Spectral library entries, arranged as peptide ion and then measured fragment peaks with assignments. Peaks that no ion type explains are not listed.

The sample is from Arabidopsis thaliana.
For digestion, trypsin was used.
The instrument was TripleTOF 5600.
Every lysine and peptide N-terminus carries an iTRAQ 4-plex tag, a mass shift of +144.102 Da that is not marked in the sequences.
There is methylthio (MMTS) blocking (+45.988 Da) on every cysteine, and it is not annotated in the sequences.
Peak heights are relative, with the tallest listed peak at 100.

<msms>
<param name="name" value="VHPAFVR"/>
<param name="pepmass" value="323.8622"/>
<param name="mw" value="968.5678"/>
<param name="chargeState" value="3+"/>
<x>158.0903 175.1186 244.1738 257.1635 353.2427 421.2498 475.2601 492.2987 549.3316 589.3463</x>
<int>19 31 26 35 17 89 14 100 7 52</int>
<ion>"y1-NH3" "y1" "b1" "y2-NH3" "a2" "y3" "y4-NH3" "y4" "b4" "y5"</ion>
</msms>
Est. probability: 98%